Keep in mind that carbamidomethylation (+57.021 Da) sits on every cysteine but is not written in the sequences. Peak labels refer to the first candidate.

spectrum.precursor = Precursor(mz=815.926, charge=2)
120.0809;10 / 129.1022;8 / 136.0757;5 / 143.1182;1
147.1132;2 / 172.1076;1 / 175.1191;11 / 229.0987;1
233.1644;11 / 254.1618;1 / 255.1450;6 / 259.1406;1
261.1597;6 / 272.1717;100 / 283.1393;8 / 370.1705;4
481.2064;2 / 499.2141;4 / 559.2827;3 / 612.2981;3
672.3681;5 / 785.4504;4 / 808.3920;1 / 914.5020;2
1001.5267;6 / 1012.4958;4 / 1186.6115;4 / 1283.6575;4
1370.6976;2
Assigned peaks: 272.1717 y2, 233.1644 a2, 175.1191 y1, 120.0809 immonium F, 283.1393 PGQ internal, 1001.5267 y9, 255.1450 y2-NH3, 261.1597 b2, 672.3681 y6, 1283.6575 y12, 499.2141 PGQSE internal, 785.4504 y7, 370.1705 y3-NH3, 1186.6115 y11, 612.2981 PGQSEI internal, 559.2827 y5, 914.5020 y8, 1370.6976 y13, 254.1618 y2-H2O
ID: FLSPGQSEILTADPR
P(correct): 99%
Modified residues: none; Elemental formula: C72H115N19O24; Theoretical neutral mass: 1629.8362 Da; Intensity explained: 88%; Cleavages seen: 10 of 14; Observed mass: 1629.837 Da; Residues whose order the peaks leave open: F1-L2, G5-Q6, T11-D13

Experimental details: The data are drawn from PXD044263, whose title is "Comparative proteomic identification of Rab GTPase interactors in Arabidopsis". The origin of the sample is Arabidopsis thaliana. Sample conditions: strain: Col-0; material: roots; treatment: naphthyl acetic acid; dose: 5 µM; time: 3 days after treatment (17 days growth); medium: 0.3x Murashige and Skoog, 1% sucrose, liquid; extract: anti-GFP co-immunoprecipitation of crosslinked microsomes. Protease for the digest: trypsin. Recorded on Q Exactive.